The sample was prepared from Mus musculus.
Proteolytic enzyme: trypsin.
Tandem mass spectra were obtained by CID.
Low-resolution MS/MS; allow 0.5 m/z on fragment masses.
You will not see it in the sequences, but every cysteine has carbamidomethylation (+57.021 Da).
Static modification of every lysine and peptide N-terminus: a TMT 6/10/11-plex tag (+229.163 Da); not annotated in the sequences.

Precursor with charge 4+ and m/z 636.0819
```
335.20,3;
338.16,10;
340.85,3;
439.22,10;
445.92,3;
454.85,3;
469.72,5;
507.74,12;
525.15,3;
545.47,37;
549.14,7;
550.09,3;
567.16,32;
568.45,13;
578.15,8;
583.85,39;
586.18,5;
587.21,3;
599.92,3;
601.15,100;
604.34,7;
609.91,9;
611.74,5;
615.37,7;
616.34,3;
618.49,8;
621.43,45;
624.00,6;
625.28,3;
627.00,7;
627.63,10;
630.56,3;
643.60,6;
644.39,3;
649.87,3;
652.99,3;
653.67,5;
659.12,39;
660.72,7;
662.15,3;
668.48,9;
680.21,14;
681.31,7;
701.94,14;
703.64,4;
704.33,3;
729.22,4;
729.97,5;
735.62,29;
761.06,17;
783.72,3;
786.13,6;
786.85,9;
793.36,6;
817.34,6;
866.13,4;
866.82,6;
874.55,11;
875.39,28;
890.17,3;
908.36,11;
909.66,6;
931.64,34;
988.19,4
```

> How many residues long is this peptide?
It has 19 residues.

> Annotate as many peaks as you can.
338.16 y2; 439.22 y3; 507.74 b11³⁺; 545.47 b12³⁺; 549.14 y4-H2O; 550.09 y4-H2O+i; 567.16 y4; 568.45 y9²⁺; 583.85 b13³⁺; 621.43 b14³⁺; 668.48 b9²⁺; 680.21 y5; 681.31 y5+i; 701.94 b16³⁺; 735.62 b17³⁺; 761.06 b11²⁺; 793.36 y6; 817.34 b12²⁺; 875.39 b13²⁺; 908.36 y7; 931.64 b14²⁺

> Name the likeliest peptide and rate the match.
HHFGQEELQANLDLIQTYR
ID confidence: secure

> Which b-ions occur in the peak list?
b9, b11, b12, b13, b14, b16 and b17.

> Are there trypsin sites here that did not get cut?
No site was missed.

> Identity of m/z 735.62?
That peak, m/z 735.62, is b17³⁺: the first 17 residues (HHFGQEELQANLDLIQT), charge 3+.